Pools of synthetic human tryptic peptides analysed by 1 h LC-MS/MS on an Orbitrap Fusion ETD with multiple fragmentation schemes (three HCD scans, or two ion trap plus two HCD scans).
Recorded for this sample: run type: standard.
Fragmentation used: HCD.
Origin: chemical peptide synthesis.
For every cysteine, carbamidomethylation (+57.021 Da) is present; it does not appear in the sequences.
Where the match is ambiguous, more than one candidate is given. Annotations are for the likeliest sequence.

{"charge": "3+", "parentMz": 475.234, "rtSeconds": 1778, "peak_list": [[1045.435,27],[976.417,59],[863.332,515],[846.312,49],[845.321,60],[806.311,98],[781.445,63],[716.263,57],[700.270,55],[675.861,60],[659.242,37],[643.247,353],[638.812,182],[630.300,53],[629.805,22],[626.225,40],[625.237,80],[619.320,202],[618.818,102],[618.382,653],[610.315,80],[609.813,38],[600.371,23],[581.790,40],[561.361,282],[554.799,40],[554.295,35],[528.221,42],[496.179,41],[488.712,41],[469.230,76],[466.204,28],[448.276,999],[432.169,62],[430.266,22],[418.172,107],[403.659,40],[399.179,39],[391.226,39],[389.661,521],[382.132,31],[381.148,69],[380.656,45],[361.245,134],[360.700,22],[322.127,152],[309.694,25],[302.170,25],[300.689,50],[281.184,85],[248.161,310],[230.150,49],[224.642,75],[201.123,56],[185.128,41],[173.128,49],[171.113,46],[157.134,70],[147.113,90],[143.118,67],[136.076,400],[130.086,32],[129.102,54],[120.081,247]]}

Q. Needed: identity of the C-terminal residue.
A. That is lysine (K).

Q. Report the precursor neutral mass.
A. 1422.680 Da, i.e. (m/z − 1.00728) × 3.

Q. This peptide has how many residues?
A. Number of residues: 12.

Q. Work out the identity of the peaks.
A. y1 = 147.113 | y2 = 248.161 | y3 = 361.245 | y4 = 448.276 | y4(2+) = 224.642 | y5 = 561.361 | y5(2+) = 281.184 | y6 = 618.382 | y6(2+) = 309.694 | y7 = 781.445 | y7(2+) = 391.226 | y10(2+) = 581.790 | y11(2+) = 638.812 | b3 = 399.179 | b4 = 528.221 | b5 = 643.247 | b5(2+) = 322.127 | b6 = 806.311 | b6(2+) = 403.659 | b7 = 863.332 | b7(2+) = 432.169 | b8 = 976.417 | b8(2+) = 488.712 | y1-H2O = 129.102 | y1-NH3 = 130.086 | y2-H2O = 230.150 | y4-H2O = 430.266 | y6-H2O = 600.371 | y6-H2O(2+) = 300.689 | y11-H2O(2+) = 629.805 | b5-H2O = 625.237 | b5-NH3 = 626.225 | b7-H2O = 845.321 | b7-NH3 = 846.312 | b9-H2O = 1045.435 | prec-H2O(3+) = 469.230 | internal-GL-CO = 143.118 | internal-GL = 171.113 | internal-LS-CO = 173.128 | internal-LS = 201.123 | internal-SIT = 302.170 | internal-NHED = 496.179 | immonium F = 120.081 | immonium Y = 136.076

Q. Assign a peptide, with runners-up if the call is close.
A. {"FNHEDYGLSITK": 0.99}

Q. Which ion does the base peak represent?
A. The signal at m/z 448.276 corresponds to y4, namely the last 4 residues (SITK), charge 1+.